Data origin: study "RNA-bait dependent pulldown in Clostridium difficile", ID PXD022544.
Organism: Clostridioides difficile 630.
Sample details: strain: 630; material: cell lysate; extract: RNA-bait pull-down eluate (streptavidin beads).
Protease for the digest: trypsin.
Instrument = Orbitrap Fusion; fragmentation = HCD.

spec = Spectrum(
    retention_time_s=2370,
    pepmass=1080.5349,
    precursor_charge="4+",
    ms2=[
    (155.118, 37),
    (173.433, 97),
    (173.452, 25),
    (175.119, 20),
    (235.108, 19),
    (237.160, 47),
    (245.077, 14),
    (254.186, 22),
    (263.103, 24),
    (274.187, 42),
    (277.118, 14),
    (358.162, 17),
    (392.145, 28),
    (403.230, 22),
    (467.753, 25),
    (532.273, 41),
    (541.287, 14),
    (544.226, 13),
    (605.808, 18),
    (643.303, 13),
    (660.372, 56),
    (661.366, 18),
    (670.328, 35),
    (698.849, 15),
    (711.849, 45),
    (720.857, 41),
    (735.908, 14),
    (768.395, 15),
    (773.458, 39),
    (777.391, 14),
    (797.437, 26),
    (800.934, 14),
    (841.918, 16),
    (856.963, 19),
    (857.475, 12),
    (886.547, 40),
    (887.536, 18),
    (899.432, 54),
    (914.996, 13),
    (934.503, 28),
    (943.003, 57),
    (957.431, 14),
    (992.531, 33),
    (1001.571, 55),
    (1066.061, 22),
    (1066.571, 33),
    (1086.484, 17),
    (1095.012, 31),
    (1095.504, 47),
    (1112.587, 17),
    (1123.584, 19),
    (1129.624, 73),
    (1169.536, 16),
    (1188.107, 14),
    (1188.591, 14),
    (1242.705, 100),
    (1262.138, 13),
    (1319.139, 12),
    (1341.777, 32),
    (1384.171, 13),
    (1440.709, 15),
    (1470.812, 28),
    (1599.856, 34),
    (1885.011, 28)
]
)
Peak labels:
m/z 175.119: y1
m/z 274.187: y2
m/z 403.230: y3
m/z 532.273: y4
m/z 660.372: y5
m/z 773.458: y6
m/z 886.547: y7
m/z 1001.571: y8
m/z 1129.624: y9
m/z 1242.705: y10
m/z 1341.777: y11
m/z 1470.812: y12
m/z 735.908: y12²⁺
m/z 1599.856: y13
m/z 856.963: y14²⁺
m/z 1885.011: y16
m/z 943.003: y16²⁺
m/z 992.531: y17²⁺
m/z 1066.061: y18²⁺
m/z 1123.584: y19²⁺
m/z 1188.107: y20²⁺
m/z 1319.139: y22²⁺
m/z 254.186: b2
m/z 797.437: b7
m/z 934.503: b8
m/z 467.753: b8²⁺
m/z 541.287: b9²⁺
m/z 605.808: b10²⁺
m/z 670.328: b11²⁺
m/z 1440.709: b12
m/z 720.857: b12²⁺
m/z 777.391: b13²⁺
m/z 841.918: b14²⁺
m/z 899.432: b15²⁺
m/z 1095.012: b18²⁺
m/z 1112.587: y9-NH3
m/z 237.160: b2-NH3
m/z 711.849: b12-H2O²⁺
m/z 768.395: b13-H2O²⁺
m/z 1086.484: b18-NH3²⁺
m/z 235.108: internal DF-CO
m/z 245.077: internal ED
m/z 263.103: internal DF
m/z 277.118: internal FE
m/z 358.162: internal LED
m/z 392.145: internal EDF
m/z 1066.571: y18²⁺ iso1
m/z 1095.504: b18²⁺ iso1
Likeliest peptide: (+26.02)-VKEETLAHFEETLEDFEDFVGDIEEVLQDIIKEEVR, favoured, 75%; else anything else, outside chance, 25%
Measured neutral mass: 4318.110 Da